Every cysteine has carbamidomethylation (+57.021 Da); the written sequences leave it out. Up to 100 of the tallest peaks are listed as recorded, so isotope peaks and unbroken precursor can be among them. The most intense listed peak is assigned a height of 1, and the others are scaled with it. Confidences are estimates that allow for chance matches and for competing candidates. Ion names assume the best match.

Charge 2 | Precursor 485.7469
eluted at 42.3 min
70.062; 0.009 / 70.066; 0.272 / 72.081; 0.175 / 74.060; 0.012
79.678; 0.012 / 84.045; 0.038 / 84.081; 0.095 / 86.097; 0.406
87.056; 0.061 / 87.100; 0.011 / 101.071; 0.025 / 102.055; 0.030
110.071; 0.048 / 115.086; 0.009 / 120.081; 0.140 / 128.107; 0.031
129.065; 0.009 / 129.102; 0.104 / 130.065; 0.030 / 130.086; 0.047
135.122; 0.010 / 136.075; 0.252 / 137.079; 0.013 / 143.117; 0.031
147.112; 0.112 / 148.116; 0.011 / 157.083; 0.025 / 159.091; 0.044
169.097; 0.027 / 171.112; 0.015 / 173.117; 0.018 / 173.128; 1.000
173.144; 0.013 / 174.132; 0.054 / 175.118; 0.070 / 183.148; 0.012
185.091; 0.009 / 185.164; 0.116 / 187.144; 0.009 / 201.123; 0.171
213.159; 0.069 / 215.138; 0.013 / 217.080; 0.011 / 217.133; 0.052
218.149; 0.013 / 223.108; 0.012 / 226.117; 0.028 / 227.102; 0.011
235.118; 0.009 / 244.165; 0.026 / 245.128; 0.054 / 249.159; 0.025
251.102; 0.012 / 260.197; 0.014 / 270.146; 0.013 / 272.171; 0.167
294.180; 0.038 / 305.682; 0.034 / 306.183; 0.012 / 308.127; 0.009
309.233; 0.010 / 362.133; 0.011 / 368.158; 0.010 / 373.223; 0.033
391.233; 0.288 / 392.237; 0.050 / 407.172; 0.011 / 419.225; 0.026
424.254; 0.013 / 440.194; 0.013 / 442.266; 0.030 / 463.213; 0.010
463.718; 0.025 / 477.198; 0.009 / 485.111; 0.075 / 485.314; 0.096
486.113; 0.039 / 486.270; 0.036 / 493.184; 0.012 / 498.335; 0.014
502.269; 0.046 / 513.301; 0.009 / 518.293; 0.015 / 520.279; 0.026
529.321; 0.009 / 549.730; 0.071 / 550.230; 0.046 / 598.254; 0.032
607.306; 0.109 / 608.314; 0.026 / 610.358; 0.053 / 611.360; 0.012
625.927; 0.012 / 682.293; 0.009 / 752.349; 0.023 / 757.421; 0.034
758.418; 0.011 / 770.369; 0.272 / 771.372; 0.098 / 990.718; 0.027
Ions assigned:
* 70.066 = immonium P
* 84.045 = immonium E-H2O
* 84.081 = immonium K-NH3
* 86.097 = immonium L/I
* 87.100 = immonium L/I isotope
* 102.055 = immonium E
* 120.081 = immonium F
* 129.102 = y1-H2O
* 130.086 = y1-NH3
* 136.075 = immonium Y
* 137.079 = immonium Y isotope
* 147.112 = y1
* 148.116 = y1 isotope
* 173.128 = a2
* 174.132 = a2 isotope
* 201.123 = b2
* 217.080 = int(SE)
* 217.133 = int(PF-CO)
* 223.108 = int(YS-CO)
* 227.102 = int(EP)
* 245.128 = int(PF)
* 251.102 = int(YS)
* 294.180 = y2
* 373.223 = y3-H2O
* 391.233 = y3
* 392.237 = y3 isotope
* 477.198 = int(YSEP)
* 502.269 = y4-H2O
* 520.279 = y4
* 607.306 = y5
* 608.314 = y5 isotope
* 770.369 = y6
* 771.372 = y6 isotope
Match: SLYSEPFK
P(correct): 99%
Not ruled out: n/a
Modified residues: none | Calculated monoisotopic mass: 969.4807 Da | Precursor error: -1.5 ppm | Explained intensity: 66% | Taxon: Mus musculus

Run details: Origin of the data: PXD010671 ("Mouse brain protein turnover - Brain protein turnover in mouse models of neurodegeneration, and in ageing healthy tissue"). Species sampled: Mus musculus. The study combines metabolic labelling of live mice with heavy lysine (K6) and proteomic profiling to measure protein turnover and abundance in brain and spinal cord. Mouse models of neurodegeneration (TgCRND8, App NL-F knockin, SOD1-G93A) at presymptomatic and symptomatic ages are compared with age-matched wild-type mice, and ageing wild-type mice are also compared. Sample conditions: medium: heavy lysine (13C6-lysine) diet. Digestion of the proteins employed trypsin. The mass spectrometer used was Q Exactive, with HCD as the fragmentation method.